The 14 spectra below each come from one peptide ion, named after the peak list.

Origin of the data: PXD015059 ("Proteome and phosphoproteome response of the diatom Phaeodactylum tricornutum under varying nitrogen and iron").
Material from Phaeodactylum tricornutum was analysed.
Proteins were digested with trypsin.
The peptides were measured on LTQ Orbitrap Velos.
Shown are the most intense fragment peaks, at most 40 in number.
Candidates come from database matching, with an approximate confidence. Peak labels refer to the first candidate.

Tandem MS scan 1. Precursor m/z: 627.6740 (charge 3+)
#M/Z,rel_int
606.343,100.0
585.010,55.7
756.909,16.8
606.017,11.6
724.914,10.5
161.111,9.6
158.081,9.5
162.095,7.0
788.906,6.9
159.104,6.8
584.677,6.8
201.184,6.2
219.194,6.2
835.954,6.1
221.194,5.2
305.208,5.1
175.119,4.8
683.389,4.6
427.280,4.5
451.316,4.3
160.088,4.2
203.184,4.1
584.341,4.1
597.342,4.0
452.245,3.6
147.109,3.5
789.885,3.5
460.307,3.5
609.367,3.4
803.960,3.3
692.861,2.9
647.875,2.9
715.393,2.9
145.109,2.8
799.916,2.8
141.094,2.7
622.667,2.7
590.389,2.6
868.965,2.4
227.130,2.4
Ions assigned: 451.32 [y1], 427.28 [y4++], 715.39 [y10++], 452.25 [b1], 590.39 [y2-NH3], 683.39 [y10-CH4SO++], 606.34 [parent-CH4SO+++]
Rank 1: [+304.2054]-M[+15.9949]ATGM[+15.9949]AEFVRK[+304.2054] [good]
Theoretical neutral mass: 1880.0109 Da | Organism: Phaeodactylum tricornutum

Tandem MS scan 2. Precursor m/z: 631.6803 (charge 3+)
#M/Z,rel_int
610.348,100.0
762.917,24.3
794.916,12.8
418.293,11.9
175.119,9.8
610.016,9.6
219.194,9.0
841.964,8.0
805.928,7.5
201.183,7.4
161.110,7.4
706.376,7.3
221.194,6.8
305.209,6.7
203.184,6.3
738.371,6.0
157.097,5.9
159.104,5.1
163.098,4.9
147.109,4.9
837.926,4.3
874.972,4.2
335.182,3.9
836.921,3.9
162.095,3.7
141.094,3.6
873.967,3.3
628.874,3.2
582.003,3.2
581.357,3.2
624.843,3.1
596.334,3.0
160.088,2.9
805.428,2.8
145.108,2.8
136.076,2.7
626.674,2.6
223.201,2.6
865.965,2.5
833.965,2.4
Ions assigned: 175.12 [y1], 738.37 [y10++], 418.29 [b1], 581.36 [b2], 628.87 [b6++], 706.38 [y10-CH4SO++], 610.35 [parent-CH4SO+++], 136.08 [Y immonium], 305.21 [tag ion]
Rank 1: [+304.2054]-LYGGK[+304.2054]EM[+15.9949]VSER [good]
Theoretical neutral mass: 1892.0287 Da | Organism: Phaeodactylum tricornutum

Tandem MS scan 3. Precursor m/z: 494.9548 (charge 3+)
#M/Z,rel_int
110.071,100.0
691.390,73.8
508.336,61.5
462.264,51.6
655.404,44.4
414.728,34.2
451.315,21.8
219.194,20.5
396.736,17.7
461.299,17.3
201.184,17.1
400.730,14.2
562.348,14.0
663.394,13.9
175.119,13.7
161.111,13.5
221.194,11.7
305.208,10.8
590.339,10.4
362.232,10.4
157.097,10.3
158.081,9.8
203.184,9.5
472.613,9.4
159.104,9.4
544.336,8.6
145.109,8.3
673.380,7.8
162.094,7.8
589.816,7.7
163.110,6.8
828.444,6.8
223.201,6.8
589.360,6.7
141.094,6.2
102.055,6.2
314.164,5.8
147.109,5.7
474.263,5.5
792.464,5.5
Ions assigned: 451.32 [y1], 508.34 [y2], 655.40 [y3], 792.46 [y4], 396.74 [y4++], 362.23 [b1], 461.30 [b2], 562.35 [b3], 691.39 [b4], 828.44 [b5], 414.73 [b5++], 544.34 [b3-H2O], 673.38 [b4-H2O], 663.39 [a4], 102.06 [E immonium], 110.07 [H immonium]
Rank 1: [+304.2054]-GVTEHFGK[+304.2054] [firm]
Theoretical neutral mass: 1481.8452 Da | Organism: Phaeodactylum tricornutum

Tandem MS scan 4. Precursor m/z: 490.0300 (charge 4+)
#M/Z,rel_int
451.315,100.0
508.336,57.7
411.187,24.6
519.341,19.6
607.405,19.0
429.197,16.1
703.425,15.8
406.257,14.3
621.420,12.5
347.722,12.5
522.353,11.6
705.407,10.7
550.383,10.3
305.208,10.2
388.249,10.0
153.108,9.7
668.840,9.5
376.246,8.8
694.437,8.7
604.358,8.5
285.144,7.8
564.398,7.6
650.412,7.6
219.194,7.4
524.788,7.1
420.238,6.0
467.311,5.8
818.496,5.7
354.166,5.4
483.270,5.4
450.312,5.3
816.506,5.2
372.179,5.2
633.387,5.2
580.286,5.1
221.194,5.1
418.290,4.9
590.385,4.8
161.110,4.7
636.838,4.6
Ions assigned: 451.32 [y1], 508.34 [y2], 621.42 [y3], 406.26 [b1], 519.34 [b2], 705.41 [b4], 305.21 [tag ion]
Rank 1: [+304.2054]-TLADIM[+15.9949]ENQLGK[+304.2054] [firm]
Theoretical neutral mass: 1956.0811 Da | Organism: Phaeodactylum tricornutum

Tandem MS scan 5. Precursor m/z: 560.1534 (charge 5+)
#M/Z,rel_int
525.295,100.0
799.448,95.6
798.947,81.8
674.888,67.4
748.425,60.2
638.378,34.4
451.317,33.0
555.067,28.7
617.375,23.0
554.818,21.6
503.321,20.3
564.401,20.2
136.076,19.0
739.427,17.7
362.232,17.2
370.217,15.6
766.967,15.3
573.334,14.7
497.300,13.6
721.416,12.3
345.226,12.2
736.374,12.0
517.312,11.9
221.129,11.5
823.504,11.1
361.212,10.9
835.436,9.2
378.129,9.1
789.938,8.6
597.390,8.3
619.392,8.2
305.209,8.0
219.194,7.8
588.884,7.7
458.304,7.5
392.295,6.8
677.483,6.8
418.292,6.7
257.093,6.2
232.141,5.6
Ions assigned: 451.32 [y1], 564.40 [y2], 677.48 [y3], 362.23 [b1], 588.88 [b6++], 766.97 [b10++], 823.50 [b11++], 136.08 [Y immonium], 305.21 [tag ion]
Rank 1: [+304.2054]-GK[+304.2054]LPTAVADALLYTPILK[+304.2054] [good]
Theoretical neutral mass: 2795.7293 Da | Organism: Phaeodactylum tricornutum

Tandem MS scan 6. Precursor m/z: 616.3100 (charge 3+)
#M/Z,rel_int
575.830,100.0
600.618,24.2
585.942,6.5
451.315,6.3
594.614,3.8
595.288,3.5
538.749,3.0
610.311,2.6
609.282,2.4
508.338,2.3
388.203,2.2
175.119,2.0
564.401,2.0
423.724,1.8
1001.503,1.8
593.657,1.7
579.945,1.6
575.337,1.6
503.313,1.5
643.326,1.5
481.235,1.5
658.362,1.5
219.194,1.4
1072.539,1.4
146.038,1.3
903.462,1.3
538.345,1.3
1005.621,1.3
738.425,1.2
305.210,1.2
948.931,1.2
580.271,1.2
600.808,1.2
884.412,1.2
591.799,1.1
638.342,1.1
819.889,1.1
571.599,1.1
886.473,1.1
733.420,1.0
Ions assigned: 175.12 [y1], 658.36 [y5], 886.47 [y7], 1001.50 [y8], 1072.54 [y9], 638.34 [b3], 388.20 [b4++], 423.72 [b5++], 481.24 [b6++], 538.75 [b7++], 595.29 [b8++], 610.31 [parent-H2O+++], 305.21 [tag ion]
Rank 1: [+304.2054]-AFDHADDILQNQR [good]
Theoretical neutral mass: 1845.9276 Da | Organism: Phaeodactylum tricornutum

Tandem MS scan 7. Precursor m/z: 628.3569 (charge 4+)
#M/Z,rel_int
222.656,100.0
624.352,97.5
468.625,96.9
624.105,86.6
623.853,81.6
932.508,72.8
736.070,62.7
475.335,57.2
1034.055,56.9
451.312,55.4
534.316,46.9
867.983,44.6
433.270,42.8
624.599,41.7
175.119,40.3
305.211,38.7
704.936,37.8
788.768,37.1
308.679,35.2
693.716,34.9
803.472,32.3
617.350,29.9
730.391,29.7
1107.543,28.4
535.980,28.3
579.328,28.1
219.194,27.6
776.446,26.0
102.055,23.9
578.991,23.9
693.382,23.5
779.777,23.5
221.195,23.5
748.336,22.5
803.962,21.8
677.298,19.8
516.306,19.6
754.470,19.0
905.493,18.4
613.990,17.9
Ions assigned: 175.12 [y1], 222.66 [y3++], 308.68 [y5++], 468.63 [y9+++], 803.47 [y11++], 535.98 [y11+++], 867.98 [y12++], 578.99 [y12+++], 932.51 [y13++], 693.38 [y15+++], 433.27 [b1], 534.32 [b2], 776.45 [b4], 905.49 [b5], 1107.54 [b7], 1034.06 [b13++], 516.31 [b2-H2O], 623.85 [parent-H2O++++], 624.11 [parent-NH3++++], 102.06 [E immonium], 305.21 [tag ion], 579.33 [y12+++ 13C], 624.35 [parent-NH3++++ 13C], 624.60 [parent-NH3++++ 13C2], 693.72 [y15+++ 13C]
Rank 1: [+304.2054]-QTLEESDLK[+304.2054]LEGDLRR [firm]
Theoretical neutral mass: 2509.3961 Da | Organism: Phaeodactylum tricornutum

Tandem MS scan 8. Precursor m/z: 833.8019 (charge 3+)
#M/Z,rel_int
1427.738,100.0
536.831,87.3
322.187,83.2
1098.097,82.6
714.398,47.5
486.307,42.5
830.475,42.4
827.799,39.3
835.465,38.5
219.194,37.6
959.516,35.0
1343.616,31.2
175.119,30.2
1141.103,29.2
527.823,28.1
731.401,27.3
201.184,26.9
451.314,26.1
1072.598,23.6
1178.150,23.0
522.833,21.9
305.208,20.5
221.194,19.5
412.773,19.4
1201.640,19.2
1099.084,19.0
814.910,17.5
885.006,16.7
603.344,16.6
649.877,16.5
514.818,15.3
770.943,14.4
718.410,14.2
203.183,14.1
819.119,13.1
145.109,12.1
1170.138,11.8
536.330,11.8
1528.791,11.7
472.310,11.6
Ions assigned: 175.12 [y1], 603.34 [y5], 731.40 [y6], 830.48 [y7], 959.52 [y8], 1072.60 [y9], 1201.64 [y10], 1427.74 [y12], 1528.79 [y13], 412.77 [b2++], 486.31 [b3++], 536.83 [b4++], 649.88 [b6++], 714.40 [b7++], 770.94 [b8++], 835.47 [b9++], 885.01 [b10++], 527.82 [b4-H2O++], 827.80 [parent-H2O+++]
Rank 1: [+304.2054]-SK[+304.2054]FTPEELEVQSELVR [firm]
Theoretical neutral mass: 2498.3842 Da | Organism: Phaeodactylum tricornutum

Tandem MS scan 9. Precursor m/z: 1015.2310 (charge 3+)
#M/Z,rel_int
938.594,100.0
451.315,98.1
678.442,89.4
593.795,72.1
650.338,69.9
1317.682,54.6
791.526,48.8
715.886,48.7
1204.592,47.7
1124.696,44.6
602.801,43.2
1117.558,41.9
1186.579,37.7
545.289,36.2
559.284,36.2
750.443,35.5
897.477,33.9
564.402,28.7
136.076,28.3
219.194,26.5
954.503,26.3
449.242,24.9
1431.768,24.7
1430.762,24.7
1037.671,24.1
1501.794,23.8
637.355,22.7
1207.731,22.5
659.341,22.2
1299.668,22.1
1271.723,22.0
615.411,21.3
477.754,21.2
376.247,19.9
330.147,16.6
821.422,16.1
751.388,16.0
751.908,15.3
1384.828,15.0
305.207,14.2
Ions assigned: 451.32 [y1], 564.40 [y2], 678.44 [y3], 791.53 [y4], 938.59 [y5], 1037.67 [y6], 1124.70 [y7], 1271.72 [y8], 1384.83 [y9], 376.25 [b1], 637.36 [b3], 750.44 [b4], 897.48 [b5], 954.50 [b6], 1117.56 [b7], 1204.59 [b8], 1317.68 [b9], 1430.76 [b10], 1501.79 [b11], 1207.73 [y8-CH4SO], 1186.58 [b8-H2O], 1299.67 [b9-H2O], 136.08 [Y immonium], 1431.77 [b10 13C]
Rank 1: [+304.2054]-AFNIM[+15.9949]GYSILASALM[+15.9949]SVFINIK[+304.2054] [firm]
Theoretical neutral mass: 3042.6747 Da | Organism: Phaeodactylum tricornutum

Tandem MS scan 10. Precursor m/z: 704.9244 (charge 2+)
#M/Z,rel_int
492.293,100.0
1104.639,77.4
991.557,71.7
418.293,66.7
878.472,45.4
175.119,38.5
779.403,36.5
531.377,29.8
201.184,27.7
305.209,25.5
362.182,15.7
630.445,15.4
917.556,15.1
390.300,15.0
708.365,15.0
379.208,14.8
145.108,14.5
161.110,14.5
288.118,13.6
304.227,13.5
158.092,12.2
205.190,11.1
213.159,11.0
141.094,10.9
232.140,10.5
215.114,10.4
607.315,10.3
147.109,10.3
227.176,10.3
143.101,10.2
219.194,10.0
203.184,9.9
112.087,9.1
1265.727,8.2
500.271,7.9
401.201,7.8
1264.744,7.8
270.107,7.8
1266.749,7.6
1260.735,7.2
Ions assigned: 175.12 [y1], 232.14 [y2], 379.21 [y3], 492.29 [y4], 607.32 [y5], 708.37 [y6], 779.40 [y7], 878.47 [y8], 991.56 [y9], 418.29 [b1], 531.38 [b2], 630.45 [b3], 917.56 [b6], 158.09 [y1-NH3], 215.11 [y2-NH3], 362.18 [y3-NH3], 390.30 [a1], 213.16 [internal-LV], 270.11 [internal-ATD-H2O], 288.12 [internal-ATD], 401.20 [internal-ATDL], 112.09 [R-NH3 immonium]
Rank 1: [+304.2054]-ILVATDLFGR [firm]
Theoretical neutral mass: 1407.8393 Da | Organism: Phaeodactylum tricornutum

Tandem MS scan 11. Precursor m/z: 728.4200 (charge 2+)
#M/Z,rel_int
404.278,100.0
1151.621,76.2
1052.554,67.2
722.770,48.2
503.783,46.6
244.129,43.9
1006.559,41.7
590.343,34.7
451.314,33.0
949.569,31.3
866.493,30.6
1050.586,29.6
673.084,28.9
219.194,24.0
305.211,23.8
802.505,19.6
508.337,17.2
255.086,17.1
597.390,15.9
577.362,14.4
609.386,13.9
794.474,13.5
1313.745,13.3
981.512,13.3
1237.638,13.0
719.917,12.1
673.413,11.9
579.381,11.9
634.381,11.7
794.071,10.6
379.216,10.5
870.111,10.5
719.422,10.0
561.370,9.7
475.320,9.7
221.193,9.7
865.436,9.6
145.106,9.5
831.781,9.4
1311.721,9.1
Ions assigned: 379.22 [y3], 719.42 [y6], 866.49 [y7], 981.51 [y8], 1052.55 [y9], 404.28 [b1], 475.32 [b2], 590.34 [b3], 719.92 [parent-NH3++], 305.21 [tag ion]
Rank 1: [+304.2054]-VADFVQIFGR [firm]
Theoretical neutral mass: 1454.8189 Da | Organism: Phaeodactylum tricornutum

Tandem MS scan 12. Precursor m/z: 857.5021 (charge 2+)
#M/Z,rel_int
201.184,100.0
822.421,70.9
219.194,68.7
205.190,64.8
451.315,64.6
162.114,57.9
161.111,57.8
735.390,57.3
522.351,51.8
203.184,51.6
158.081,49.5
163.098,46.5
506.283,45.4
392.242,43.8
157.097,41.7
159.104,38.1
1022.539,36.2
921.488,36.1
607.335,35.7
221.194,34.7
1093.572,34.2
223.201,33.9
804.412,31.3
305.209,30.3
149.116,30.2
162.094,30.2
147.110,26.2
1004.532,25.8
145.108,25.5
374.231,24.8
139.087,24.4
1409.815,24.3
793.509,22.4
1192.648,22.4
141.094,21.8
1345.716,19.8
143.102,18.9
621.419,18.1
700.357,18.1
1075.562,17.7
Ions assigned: 451.32 [y1], 522.35 [y2], 621.42 [y3], 793.51 [y5], 392.24 [b1], 506.28 [b2], 607.34 [b3], 735.39 [b4], 822.42 [b5], 921.49 [b6], 1022.54 [b7], 1093.57 [b8], 1192.65 [b9], 804.41 [b5-H2O], 1004.53 [b7-H2O], 1075.56 [b8-H2O], 305.21 [tag ion]
Rank 1: [+304.2054]-SNTQSVTAVAK[+304.2054] [firm]
Theoretical neutral mass: 1712.9882 Da | Organism: Phaeodactylum tricornutum

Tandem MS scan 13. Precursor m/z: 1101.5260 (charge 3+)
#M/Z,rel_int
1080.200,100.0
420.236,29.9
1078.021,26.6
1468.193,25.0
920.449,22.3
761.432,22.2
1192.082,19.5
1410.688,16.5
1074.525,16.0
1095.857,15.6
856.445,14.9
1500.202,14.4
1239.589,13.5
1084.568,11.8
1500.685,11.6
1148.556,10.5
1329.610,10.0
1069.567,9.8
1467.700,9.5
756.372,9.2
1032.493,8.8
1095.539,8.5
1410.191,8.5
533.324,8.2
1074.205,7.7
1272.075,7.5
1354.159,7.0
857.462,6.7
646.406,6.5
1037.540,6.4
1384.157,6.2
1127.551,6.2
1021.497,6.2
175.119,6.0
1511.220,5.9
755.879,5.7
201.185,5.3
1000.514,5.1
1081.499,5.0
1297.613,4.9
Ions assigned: 175.12 [y1], 920.45 [y8], 1148.56 [y10], 1032.49 [y18++], 420.24 [b1], 533.32 [b2], 646.41 [b3], 761.43 [b4], 1037.54 [b6], 1239.59 [b8], 755.88 [b10++], 1078.02 [b16++], 1127.55 [b17++], 1192.08 [b18++], 1384.16 [b22++], 856.45 [y8-CH4SO], 1081.50 [y19-NH3++], 1080.20 [parent-CH4SO+++], 1095.54 [parent-H2O+++], 1095.86 [parent-NH3+++]
Rank 1: [+304.2054]-DLLDFESDRDSISIEDVEPASEIM[+15.9949]TR [good]
Theoretical neutral mass: 3301.5815 Da | Organism: Phaeodactylum tricornutum

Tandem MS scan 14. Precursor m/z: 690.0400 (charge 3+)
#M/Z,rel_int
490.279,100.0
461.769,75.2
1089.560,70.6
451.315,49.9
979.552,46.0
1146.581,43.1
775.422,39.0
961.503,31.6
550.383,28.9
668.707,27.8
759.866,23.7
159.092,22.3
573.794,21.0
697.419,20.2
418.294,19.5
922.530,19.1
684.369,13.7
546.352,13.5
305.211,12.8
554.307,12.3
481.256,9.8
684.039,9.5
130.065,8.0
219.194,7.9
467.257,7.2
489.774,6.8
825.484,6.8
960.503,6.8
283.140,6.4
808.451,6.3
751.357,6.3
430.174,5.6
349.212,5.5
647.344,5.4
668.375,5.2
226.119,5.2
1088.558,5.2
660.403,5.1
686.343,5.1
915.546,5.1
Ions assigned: 451.32 [y1], 550.38 [y2], 697.42 [y3], 349.21 [y3++], 825.48 [y4], 922.53 [y5], 461.77 [y5++], 979.55 [y6], 490.28 [y6++], 554.31 [y7++], 647.34 [y8++], 418.29 [b1], 546.35 [b2], 660.40 [b3], 775.42 [b4], 961.50 [b5], 1089.56 [b6], 1146.58 [b7], 808.45 [y4-NH3], 668.71 [parent-CH4SO+++], 684.04 [parent-H2O+++], 684.37 [parent-NH3+++], 226.12 [internal-PQ], 283.14 [internal-QGP], 430.17 [internal-GPQM[+15.9949]], 159.09 [W immonium], 305.21 [tag ion]
Rank 1: [+304.2054]-IQNDWQGPQM[+15.9949]VK[+304.2054] [firm]
Theoretical neutral mass: 2067.1033 Da | Organism: Phaeodactylum tricornutum